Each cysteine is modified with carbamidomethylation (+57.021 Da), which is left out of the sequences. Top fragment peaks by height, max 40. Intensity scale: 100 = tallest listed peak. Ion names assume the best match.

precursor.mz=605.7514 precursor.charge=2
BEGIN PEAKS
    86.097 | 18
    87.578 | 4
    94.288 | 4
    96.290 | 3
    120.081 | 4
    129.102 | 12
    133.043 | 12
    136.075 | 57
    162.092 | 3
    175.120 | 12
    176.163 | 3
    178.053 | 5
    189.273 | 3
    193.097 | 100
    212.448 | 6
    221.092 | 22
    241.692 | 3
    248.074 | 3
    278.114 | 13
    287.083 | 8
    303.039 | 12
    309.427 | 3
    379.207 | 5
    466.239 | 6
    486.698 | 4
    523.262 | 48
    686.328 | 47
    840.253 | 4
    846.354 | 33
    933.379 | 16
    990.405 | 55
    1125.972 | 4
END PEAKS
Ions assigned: 193.097 (a2); 136.075 (immonium Y); 990.405 (y9); 523.262 (y5); 686.328 (y6); 846.354 (y7); 221.092 (b2); 933.379 (y8); 278.114 (b3); 175.120 (y1); 133.043 (immonium C(cam)); 466.239 (y4); 379.207 (y3); 486.698 (y9-H2O 2+); 120.081 (immonium F)
Match: GYGSCYGSGFR
Chance of being right: 99%
Alternatives: nothing close
Elemental formula: C52H71N15O17S
Calculated mass: 1209.4873 Da
Intensity explained: 82%
Bond coverage: 8 of 10
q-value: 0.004
Termini: one end was not made by the enzyme

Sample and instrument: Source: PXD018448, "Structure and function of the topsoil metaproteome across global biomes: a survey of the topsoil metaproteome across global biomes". Proteolysis was carried out with trypsin. Measured on Q Exactive (HCD).